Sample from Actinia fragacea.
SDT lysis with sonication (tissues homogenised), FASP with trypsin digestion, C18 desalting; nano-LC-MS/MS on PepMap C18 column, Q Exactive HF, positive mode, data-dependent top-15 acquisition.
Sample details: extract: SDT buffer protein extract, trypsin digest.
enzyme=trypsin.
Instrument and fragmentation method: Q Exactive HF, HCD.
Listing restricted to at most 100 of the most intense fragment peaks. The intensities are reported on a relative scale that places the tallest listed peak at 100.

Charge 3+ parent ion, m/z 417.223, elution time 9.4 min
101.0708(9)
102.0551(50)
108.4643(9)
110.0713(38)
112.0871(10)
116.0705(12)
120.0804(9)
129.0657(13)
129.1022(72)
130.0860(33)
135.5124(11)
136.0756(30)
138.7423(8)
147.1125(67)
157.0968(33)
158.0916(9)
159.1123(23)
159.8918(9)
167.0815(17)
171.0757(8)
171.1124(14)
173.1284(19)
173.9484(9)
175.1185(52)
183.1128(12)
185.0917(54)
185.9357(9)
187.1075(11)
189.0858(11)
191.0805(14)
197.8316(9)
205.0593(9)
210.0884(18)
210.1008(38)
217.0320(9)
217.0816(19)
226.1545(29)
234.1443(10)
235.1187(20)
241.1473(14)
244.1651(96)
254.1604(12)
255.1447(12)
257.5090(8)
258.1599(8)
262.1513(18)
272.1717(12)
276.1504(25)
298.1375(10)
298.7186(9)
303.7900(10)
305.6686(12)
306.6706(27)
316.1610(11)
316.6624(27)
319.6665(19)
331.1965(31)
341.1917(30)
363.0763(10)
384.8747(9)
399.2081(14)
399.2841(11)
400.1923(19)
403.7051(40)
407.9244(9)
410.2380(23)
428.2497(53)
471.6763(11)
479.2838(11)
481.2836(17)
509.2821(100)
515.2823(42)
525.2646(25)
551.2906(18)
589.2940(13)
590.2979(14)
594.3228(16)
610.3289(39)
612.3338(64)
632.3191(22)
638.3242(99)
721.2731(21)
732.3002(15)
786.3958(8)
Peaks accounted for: [(147.1125, "y_1 +K"), (244.1651, "y_2 +P"), (331.1965, "y_3 +S"), (428.2497, "y_4 +P"), (515.2823, "y_5 +S"), (612.3338, "y_6 +P"), (306.6706, "y_6(2+)"), (185.0917, "b_2 +SP"), (341.1917, "b_3 +R"), (509.2821, "b_5 +PA"), (255.1447, "b_5(2+)"), (638.3242, "b_6 +E"), (319.6665, "b_6(2+)"), (129.1022, "y_1-H2O"), (130.0860, "y_1-NH3"), (226.1545, "y_2-H2O"), (410.2380, "y_4-H2O"), (594.3228, "y_6-H2O"), (167.0815, "b_2-H2O"), (157.0968, "a_2"), (481.2836, "a_5"), (610.3289, "a_6"), (254.1604, "int(PR)"), (298.1375, "int(PAE)"), (551.2906, "int(PRPAE)"), (102.0551, "imm(E)"), (112.0871, "imm(R-NH3)")]
Likeliest peptide: SPRPAEPSPSPK
Chance of being right: 0.99
PTMs: none; Elemental formula: C54H88N16O18; Monoisotopic mass: 1248.6463 Da; Bond coverage: 9 of 11; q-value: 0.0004; Specificity: one end was not made by the enzyme